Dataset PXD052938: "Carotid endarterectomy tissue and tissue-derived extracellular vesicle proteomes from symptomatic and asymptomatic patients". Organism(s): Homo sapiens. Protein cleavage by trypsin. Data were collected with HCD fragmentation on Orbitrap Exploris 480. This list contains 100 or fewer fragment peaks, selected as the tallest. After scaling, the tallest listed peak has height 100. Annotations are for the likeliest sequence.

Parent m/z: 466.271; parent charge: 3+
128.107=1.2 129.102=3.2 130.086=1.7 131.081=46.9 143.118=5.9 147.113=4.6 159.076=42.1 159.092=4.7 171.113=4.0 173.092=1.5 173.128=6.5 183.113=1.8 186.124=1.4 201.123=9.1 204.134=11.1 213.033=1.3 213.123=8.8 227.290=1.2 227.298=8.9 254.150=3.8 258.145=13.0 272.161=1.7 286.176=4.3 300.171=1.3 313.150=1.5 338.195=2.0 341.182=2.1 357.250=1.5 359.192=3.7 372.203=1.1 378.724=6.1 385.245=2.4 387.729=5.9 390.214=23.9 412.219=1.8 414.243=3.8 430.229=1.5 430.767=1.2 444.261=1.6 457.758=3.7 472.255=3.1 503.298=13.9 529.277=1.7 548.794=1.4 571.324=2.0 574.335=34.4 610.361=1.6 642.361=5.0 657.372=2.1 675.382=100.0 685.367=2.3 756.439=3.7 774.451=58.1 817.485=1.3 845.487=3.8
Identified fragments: 147.11 y1+ +K, 642.36 y11++, 171.11 b2+ +LG, 129.10 y1-H2O+, 130.09 y1-NH3+, 548.79 y9-NH3++, 610.36 y11-CH4SO++, 143.12 a2+
Shortlist: {"LGLQNM(+15.99)HLLTLK": 0.35}
Neutral mass: 1395.791 Da